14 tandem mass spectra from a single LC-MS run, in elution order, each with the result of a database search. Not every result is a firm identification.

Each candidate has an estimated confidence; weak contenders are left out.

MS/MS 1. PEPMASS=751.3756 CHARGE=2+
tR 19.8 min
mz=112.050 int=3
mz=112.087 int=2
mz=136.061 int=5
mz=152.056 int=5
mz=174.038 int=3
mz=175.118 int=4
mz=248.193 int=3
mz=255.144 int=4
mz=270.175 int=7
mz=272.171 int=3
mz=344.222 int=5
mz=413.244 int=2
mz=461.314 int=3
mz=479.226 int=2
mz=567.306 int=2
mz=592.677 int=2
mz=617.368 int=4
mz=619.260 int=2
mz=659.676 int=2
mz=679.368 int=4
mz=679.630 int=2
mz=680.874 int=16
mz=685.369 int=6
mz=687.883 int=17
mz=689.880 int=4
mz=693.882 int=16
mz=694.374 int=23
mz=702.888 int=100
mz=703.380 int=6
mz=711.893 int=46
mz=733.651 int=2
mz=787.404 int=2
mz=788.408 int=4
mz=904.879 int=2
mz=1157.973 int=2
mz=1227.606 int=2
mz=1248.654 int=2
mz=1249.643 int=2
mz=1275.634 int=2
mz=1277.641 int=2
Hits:
#1 [TMTpro]-RSS[Phospho]GGGAATTPR	about even, 50%
#2 [TMTpro]-RS[Phospho]SGGGAATTPR	about even, 40%
Annotation (top candidate): 112.087 (imm. R-NH3), 175.118 (y1), 255.144 (y2-NH3), 272.171 (y2), 461.314 (b1), 479.226 (b7^2), 617.368 (b3-H3PO4), 787.404 (y9)

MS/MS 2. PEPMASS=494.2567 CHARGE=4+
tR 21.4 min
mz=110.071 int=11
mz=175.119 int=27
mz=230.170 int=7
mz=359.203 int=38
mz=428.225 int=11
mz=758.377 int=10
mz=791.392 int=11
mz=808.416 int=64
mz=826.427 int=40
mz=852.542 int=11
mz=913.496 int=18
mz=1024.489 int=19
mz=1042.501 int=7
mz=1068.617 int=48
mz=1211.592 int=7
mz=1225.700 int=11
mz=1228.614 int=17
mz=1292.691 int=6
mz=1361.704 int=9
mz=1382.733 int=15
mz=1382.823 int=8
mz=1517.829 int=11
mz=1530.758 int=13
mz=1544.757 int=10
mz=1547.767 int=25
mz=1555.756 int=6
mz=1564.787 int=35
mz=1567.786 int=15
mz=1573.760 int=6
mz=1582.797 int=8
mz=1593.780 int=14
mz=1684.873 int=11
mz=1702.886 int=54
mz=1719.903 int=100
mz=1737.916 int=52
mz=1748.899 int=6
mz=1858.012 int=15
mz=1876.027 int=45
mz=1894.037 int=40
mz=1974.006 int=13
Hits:
#1 [TMTpro]-K[TMTpro]DTDHSRS[Phospho]PSR	more likely than not, 80%
#2 [TMTpro]-K[TMTpro]DTDHSRSPS[Phospho]R	less likely, 10%
#3 [TMTpro]-K[TMTpro]DT[Phospho]DHSRSPSR	less likely, 5%
Annotation (top candidate): 110.071 (imm. H), 175.119 (y1), 359.203 (y3), 428.225 (y4-H3PO4), 852.542 (b2), 1024.489 (y9-H3PO4), 1068.617 (b4), 1517.829 (b8-H3PO4), 1974.006 (p)

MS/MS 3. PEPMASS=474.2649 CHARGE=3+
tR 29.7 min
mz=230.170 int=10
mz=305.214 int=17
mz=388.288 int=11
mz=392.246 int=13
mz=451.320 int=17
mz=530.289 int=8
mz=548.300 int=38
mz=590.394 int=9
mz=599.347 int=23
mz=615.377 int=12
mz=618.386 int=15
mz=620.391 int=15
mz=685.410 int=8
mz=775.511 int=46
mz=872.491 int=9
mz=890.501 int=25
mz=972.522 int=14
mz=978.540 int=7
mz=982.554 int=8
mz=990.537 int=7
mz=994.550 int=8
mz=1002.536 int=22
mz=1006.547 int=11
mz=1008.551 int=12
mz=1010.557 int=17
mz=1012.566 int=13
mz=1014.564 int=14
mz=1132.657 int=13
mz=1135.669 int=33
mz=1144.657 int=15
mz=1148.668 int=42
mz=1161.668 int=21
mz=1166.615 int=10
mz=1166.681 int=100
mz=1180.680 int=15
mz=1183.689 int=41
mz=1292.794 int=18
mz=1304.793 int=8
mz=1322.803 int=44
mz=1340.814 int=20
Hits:
#1 [TMTpro]-SSS[Phospho]PARK[TMTpro]	about even, 55%
#2 [TMTpro]-SS[Phospho]SPARK[TMTpro]	less likely, 10%
Annotation (top candidate): 305.214 (cleaved tag), 392.246 (b1), 451.320 (y1), 548.300 (b3-H3PO4), 590.394 (y2-NH3), 775.511 (y4), 872.491 (b6-H3PO4)

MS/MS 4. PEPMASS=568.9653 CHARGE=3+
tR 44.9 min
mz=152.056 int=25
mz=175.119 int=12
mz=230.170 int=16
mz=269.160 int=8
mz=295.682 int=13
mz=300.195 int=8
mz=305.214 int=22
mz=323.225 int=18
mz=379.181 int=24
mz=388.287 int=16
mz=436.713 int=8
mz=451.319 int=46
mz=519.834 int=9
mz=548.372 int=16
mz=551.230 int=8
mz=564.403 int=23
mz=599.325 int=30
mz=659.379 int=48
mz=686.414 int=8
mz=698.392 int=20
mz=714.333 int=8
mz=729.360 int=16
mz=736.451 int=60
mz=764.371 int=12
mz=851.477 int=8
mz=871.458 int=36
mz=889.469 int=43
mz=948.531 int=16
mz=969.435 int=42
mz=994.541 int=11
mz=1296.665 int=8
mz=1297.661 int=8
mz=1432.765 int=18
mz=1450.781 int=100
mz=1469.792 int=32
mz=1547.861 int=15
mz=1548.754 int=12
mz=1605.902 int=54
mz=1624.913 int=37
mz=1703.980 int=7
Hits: none found

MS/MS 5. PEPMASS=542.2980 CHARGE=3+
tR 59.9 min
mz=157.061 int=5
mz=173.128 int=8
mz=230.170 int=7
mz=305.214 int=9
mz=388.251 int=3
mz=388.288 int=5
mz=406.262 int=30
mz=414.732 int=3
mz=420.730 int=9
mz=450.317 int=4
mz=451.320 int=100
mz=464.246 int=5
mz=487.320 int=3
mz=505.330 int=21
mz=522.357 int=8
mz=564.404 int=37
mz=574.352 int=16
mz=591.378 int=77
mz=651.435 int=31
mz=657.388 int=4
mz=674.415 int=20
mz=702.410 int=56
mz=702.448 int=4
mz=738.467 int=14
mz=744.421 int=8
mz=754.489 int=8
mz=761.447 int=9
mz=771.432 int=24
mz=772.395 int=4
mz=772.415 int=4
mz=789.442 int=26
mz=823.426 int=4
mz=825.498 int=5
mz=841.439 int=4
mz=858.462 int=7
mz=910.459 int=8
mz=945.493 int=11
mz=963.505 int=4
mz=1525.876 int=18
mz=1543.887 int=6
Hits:
#1 [TMTpro]-TVS[Phospho]QSSSLK[TMTpro]	almost certain, 99%
Mods: a TMTpro tag on the N-terminus, phosphorylation on S3 and a TMTpro tag on K9 | Precursor mass error: -0.5 ppm
Annotation: 305.214 (cleaved tag), 406.262 (b1), 451.320 (y1), 487.320 (b2-H2O), 505.330 (b2), 564.404 (y2), 574.352 (b3-H3PO4), 651.435 (y3), 702.410 (b4-H3PO4), 738.467 (y4), 789.442 (b5-H3PO4), 825.498 (y5), 963.505 (b7-H3PO4)

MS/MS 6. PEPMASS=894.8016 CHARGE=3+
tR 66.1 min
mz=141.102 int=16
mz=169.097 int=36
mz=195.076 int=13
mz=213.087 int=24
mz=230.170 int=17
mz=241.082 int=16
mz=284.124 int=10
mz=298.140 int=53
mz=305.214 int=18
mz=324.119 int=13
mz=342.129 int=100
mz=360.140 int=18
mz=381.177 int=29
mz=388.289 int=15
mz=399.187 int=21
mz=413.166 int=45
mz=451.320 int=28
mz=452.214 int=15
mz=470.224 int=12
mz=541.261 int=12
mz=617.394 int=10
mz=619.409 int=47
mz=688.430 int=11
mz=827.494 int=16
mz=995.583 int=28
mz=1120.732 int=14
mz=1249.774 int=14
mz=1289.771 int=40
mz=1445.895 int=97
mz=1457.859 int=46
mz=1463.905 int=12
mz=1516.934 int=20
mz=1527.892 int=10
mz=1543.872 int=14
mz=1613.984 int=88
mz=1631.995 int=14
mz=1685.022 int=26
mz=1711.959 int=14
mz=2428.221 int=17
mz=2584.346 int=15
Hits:
#1 [Acetyl]-SETAPAETAAPAPVEK[TMTpro]S[Phospho]PAK[TMTpro]	almost certain, 99%
Mods: acetylation on the N-terminus, a TMTpro tag on K16, phosphorylation on S17 and a TMTpro tag on K20 | Precursor mass error: +0.7 ppm
Annotation: 141.102 (AP-CO internal), 169.097 (AP internal), 241.082 (b2-H2O), 298.140 (PAE internal), 305.214 (cleaved tag), 342.129 (b3-H2O), 360.140 (b3), 399.187 (ETAP internal), 413.166 (b4-H2O), 451.320 (y1), 470.224 (PAETA internal), 541.261 (PAETAA internal), 619.409 (y3), 688.430 (y4-H3PO4), 1120.732 (y5-H3PO4), 1249.774 (y6-H3PO4), 1445.895 (y8-H3PO4), 1516.934 (y9-H3PO4), 1543.872 (y8), 1613.984 (y10-H3PO4), 1685.022 (y11-H3PO4), 1711.959 (y10)

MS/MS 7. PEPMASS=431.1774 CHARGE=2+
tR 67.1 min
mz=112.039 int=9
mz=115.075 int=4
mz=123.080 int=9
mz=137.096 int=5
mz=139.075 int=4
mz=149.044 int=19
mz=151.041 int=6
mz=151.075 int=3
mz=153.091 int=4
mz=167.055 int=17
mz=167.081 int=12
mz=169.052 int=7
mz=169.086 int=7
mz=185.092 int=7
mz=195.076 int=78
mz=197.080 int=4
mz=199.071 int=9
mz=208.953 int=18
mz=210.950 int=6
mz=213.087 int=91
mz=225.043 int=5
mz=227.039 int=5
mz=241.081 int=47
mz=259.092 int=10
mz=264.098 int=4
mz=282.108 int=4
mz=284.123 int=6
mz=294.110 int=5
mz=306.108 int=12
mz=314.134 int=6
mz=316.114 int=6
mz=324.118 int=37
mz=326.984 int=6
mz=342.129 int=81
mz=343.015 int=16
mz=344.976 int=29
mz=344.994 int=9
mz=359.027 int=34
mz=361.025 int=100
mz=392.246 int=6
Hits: no reliable match

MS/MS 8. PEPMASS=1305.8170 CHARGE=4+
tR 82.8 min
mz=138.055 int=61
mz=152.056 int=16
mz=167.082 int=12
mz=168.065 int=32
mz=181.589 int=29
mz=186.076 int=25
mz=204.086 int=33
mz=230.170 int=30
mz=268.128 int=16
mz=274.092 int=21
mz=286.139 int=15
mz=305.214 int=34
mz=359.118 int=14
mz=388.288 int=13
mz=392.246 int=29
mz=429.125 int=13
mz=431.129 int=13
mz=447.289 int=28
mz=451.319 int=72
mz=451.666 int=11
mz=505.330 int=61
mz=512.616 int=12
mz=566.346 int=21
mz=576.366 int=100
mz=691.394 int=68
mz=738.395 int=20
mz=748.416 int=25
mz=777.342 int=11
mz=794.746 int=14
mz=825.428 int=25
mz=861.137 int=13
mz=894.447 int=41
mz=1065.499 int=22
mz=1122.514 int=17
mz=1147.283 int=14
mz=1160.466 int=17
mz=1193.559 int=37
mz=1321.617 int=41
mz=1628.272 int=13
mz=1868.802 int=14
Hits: no confident match

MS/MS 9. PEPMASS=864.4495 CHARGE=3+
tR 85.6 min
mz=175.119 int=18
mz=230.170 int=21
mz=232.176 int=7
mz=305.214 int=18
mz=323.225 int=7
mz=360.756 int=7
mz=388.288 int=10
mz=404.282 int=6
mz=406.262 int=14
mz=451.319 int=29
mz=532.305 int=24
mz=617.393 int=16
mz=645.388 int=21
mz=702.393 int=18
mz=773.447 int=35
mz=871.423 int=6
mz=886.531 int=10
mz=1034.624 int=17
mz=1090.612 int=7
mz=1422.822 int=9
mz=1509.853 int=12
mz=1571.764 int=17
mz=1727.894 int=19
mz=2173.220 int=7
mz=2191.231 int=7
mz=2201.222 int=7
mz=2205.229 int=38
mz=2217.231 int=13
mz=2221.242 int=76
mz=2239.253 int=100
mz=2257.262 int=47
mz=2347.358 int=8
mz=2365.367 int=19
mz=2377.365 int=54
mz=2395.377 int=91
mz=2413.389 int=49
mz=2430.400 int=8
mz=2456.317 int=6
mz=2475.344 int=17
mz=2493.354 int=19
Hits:
#1 [TMTpro]-TGS[Phospho]LQLSSTSIGTSS[Phospho]LK[TMTpro]R	about even, 40%
#2 [TMTpro]-TGS[Phospho]LQLSSTSIGTS[Phospho]SLK[TMTpro]R	less likely, 30%
#3 [TMTpro]-TGS[Phospho]LQLSSTSIGT[Phospho]SSLK[TMTpro]R	less likely, 20%
Annotation (top candidate): 175.119 (y1), 305.214 (cleaved tag), 360.756 (y3^2), 406.262 (b1), 532.305 (b3-H3PO4), 645.388 (b4-H3PO4), 773.447 (b5-H3PO4), 871.423 (b5), 886.531 (b6-H3PO4), 1034.624 (y7-H3PO4), 1422.822 (y11-H3PO4), 1509.853 (y12-H3PO4)

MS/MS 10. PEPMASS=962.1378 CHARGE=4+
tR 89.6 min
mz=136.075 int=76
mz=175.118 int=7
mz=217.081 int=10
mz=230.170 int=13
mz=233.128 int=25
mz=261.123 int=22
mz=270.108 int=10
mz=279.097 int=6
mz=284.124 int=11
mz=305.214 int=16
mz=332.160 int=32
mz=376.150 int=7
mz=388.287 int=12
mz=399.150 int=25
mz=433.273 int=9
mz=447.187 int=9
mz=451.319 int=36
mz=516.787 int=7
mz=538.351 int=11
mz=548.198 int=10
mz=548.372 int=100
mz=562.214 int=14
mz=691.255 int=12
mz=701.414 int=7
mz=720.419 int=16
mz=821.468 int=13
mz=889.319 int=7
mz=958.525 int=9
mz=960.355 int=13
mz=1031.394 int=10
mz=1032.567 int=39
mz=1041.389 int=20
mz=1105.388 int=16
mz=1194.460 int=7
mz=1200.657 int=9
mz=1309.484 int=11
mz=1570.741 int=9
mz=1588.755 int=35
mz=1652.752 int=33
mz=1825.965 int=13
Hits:
#1 [Acetyl]-SYPADDYES[Phospho]EAAYDPYAYPGDYDM[Oxidation]HTGDPK[TMTpro]	less likely, 15%
#2 [Acetyl]-SYPADDYESEAAYDPY[Phospho]AYPGDYDM[Oxidation]HTGDPK[TMTpro]	less likely, 15%
#3 [Acetyl]-SYPADDYESEAAY[Phospho]DPYAYPGDYDM[Oxidation]HTGDPK[TMTpro]	less likely, 10%
#4 [Acetyl]-SYPADDYESEAAYDPYAY[Phospho]PGDYDM[Oxidation]HTGDPK[TMTpro]	less likely, 10%
Annotation (top candidate): 136.075 (imm. Y), 270.108 (PGD internal), 284.124 (PAD internal), 305.214 (cleaved tag), 332.160 (YPA internal), 376.150 (YDP internal), 399.150 (PADD internal), 447.187 (YPAD internal), 451.319 (y1), 548.198 (PGDYD internal), 548.372 (y2), 562.214 (PADDY internal), 691.255 (b6), 720.419 (y4), 821.468 (y5), 958.525 (y6), 1588.755 (y12-CH4SO), 1652.752 (y12)

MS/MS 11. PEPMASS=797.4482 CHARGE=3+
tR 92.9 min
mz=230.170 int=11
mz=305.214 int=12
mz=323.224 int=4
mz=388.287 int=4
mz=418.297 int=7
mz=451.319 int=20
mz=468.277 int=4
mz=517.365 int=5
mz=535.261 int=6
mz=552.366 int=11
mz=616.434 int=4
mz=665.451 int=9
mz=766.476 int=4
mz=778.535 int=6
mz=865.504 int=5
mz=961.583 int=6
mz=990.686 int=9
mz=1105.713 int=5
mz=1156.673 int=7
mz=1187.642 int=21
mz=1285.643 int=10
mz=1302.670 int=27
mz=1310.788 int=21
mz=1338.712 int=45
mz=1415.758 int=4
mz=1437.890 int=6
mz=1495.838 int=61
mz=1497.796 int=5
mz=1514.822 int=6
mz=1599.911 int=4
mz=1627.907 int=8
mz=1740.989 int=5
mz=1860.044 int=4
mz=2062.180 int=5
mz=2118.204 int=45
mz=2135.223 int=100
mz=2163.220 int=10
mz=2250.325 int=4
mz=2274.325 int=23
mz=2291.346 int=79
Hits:
#1 [TMTpro]-S[Phospho]ASRDRLDDIVILTK[TMTpro]	about even, 60%
#2 [TMTpro]-SAS[Phospho]RDRLDDIVILTK[TMTpro]	less likely, 35%
Annotation (top candidate): 305.214 (cleaved tag), 451.319 (y1), 552.366 (y2), 665.451 (y3), 778.535 (y4), 990.686 (y6), 1105.713 (y7), 1187.642 (b8-H3PO4), 1302.670 (b9-H3PO4), 1415.758 (b10-H3PO4), 1514.822 (b11-H3PO4), 1627.907 (b12-H3PO4), 1740.989 (b13-H3PO4)

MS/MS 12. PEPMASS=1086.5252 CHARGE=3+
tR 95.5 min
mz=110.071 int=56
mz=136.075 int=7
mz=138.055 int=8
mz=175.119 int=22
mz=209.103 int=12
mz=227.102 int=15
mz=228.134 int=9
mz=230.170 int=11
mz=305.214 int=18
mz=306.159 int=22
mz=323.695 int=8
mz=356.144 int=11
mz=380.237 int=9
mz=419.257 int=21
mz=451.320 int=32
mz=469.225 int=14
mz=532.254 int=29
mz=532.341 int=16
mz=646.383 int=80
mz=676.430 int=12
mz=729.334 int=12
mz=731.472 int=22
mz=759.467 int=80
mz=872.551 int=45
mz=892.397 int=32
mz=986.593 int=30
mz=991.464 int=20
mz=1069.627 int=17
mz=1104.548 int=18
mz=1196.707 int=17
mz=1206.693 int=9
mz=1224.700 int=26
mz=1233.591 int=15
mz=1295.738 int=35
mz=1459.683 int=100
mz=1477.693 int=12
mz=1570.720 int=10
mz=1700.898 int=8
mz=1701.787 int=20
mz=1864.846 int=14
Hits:
#1 [TMTpro]-NLNIINTHAYNQPEELVYS[Phospho]QPEMR	almost certain, 99%
Mods: a TMTpro tag on the N-terminus and phosphorylation on S19 | Precursor mass error: -0.3 ppm
Annotation: 110.071 (imm. H), 136.075 (imm. Y), 175.119 (y1), 209.103 (HA internal), 227.102 (PE internal), 228.134 (LN internal), 305.214 (cleaved tag), 306.159 (y2), 356.144 (PEE internal), 419.257 (b1), 469.225 (PEEL internal), 532.254 (y4), 532.341 (b2), 646.383 (b3), 729.334 (y6-H3PO4), 731.472 (a4), 759.467 (b4), 872.551 (b5), 892.397 (y7-H3PO4), 986.593 (b6), 991.464 (y8-H3PO4), 1069.627 (b7-H2O), 1104.548 (y9-H3PO4), 1196.707 (a8), 1206.693 (b8-H2O), 1224.700 (b8), 1233.591 (y10-H3PO4), 1295.738 (b9), 1459.683 (y12-H3PO4), 1700.898 (b12), 1701.787 (y14-H3PO4), 1864.846 (y15-H3PO4)

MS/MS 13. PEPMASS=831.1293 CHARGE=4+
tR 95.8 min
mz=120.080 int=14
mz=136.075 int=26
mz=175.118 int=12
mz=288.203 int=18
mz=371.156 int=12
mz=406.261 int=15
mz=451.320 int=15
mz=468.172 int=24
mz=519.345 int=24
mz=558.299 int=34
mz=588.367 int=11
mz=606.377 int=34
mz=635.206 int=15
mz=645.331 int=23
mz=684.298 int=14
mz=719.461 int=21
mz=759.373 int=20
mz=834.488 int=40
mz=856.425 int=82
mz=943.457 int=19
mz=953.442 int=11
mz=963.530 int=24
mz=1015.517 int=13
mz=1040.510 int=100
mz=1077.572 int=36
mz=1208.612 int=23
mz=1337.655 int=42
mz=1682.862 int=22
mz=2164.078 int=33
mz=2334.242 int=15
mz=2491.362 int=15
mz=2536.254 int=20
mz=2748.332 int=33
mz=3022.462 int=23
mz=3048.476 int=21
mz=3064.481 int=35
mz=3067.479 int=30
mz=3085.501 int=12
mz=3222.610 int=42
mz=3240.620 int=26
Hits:
#1 [TMTpro]-TISIDENMEPS[Phospho]PTGDFYPSPNSPAAGSR	highly likely, 85%
#2 [TMTpro]-TISIDENMEPSPT[Phospho]GDFYPSPNSPAAGSR	less likely, 10%
Mods: a TMTpro tag on the N-terminus and phosphorylation on S11 | Precursor mass error: +0.4 ppm
Annotation (top candidate): 120.080 (imm. F), 136.075 (imm. Y), 175.118 (y1), 371.156 (PTGD internal), 406.261 (b1), 519.345 (b2), 558.299 (y6), 588.367 (b3-H2O), 606.377 (b3), 635.206 (PS[Phospho]PTGD internal), 645.331 (y7), 719.461 (b4), 759.373 (y8), 834.488 (b5), 856.425 (y9), 943.457 (y10), 963.530 (b6), 1040.510 (y11), 1077.572 (b7), 1208.612 (b8), 1337.655 (b9)

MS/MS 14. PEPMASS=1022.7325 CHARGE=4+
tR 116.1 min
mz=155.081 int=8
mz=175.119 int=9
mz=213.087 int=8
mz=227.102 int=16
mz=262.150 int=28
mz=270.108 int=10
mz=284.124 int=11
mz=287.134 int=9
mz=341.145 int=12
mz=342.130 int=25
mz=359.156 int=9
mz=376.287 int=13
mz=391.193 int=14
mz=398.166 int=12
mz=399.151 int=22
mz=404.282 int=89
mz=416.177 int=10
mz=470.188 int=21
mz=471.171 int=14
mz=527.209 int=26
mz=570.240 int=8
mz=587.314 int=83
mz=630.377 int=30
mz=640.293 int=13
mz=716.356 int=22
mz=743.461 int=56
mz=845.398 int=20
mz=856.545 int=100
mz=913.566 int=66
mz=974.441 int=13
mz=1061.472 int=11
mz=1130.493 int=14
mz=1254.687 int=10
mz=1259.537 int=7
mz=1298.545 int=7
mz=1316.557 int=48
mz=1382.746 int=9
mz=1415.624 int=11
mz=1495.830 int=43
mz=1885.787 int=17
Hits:
#1 [TMTpro]-VPELLGPEDQLVLGPDQPEDEVGES[Phospho]SEEEPVESR	highly likely, 90%
#2 [TMTpro]-VPELLGPEDQLVLGPDQPEDEVGESS[Phospho]EEEPVESR	less likely, 10%
Mods: a TMTpro tag on the N-terminus and phosphorylation on S25 | Precursor mass error: +0.1 ppm
Annotation (top candidate): 155.081 (GP internal), 175.119 (y1), 213.087 (PD internal), 227.102 (PE internal), 262.150 (y2), 270.108 (GPD internal), 284.124 (GPE internal), 341.145 (PDQ internal), 342.130 (PED internal), 376.287 (a1), 391.193 (y3), 398.166 (GPDQ internal), 399.151 (GPED internal), 404.282 (b1), 470.188 (PEDQ internal), 471.171 (PEDE internal), 570.240 (PEDEV internal), 587.314 (y5), 630.377 (b3), 716.356 (y6), 743.461 (b4), 845.398 (y7), 856.545 (b5), 913.566 (b6), 974.441 (y8), 1061.472 (y9), 1130.493 (y10-H3PO4), 1254.687 (b9), 1259.537 (y11-H3PO4), 1316.557 (y12-H3PO4), 1382.746 (b10), 1415.624 (y13-H3PO4), 1495.830 (b11), 1885.787 (y17-H3PO4)

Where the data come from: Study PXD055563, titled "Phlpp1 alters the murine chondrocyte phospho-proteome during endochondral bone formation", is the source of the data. The biological source of the sample is Mus musculus. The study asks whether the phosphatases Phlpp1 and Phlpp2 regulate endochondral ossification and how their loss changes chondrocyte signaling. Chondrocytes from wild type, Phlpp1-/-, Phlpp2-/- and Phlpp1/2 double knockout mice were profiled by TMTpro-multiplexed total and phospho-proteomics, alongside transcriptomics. Digest: trypsin. The spectra were recorded on Orbitrap Fusion Lumos.